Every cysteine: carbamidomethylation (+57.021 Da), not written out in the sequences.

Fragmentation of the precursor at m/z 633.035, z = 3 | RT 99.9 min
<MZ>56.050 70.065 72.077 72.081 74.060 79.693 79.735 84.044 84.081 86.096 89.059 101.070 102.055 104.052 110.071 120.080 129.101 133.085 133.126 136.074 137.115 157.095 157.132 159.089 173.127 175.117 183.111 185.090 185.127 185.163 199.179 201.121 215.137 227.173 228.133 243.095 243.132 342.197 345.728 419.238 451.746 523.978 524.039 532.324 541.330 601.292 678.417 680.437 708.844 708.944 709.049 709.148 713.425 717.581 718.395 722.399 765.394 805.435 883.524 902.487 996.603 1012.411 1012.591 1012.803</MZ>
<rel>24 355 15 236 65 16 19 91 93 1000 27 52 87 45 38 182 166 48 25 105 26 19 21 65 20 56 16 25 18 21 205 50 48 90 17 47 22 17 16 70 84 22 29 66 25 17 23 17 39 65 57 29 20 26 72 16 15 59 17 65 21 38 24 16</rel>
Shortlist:
1) LLEVKLGELPSWILMR 90%
Chemical formula: C89H149N21O22S; Explained intensity: 65%; Backbone bonds with an ion: 7 of 15; Protein: ATP synthase F(0) complex subunit f, mitochondrial (ATP5MF, P56134); Residues: 18-33; Residues the ladder does not order: E3-L9, L14-M15
Ions assigned:
m/z 70.07: imm P
m/z 72.08: imm V
m/z 84.04: imm E-H2O
m/z 84.08: imm K-NH3
m/z 86.10: imm L/I
m/z 102.06: imm E
m/z 104.05: imm M
m/z 157.10: int(PS-CO)
m/z 159.09: imm W
m/z 175.12: y1
m/z 185.09: int(PS)
m/z 199.18: a2
m/z 215.14: int(LE-CO)
m/z 227.17: b2
m/z 243.13: int(LE)
m/z 342.20: int(LEV)
m/z 419.24: y3
m/z 451.75: y7 2+
m/z 532.32: y4
m/z 718.40: y5
m/z 805.44: y6
m/z 902.49: y7

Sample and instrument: organism=Homo sapiens. Experimental condition: strain: U2OS; material: cells; method: SILAC labelling, Q Exactive. The sample was digested using trypsin. Spectra were acquired by HCD fragmentation.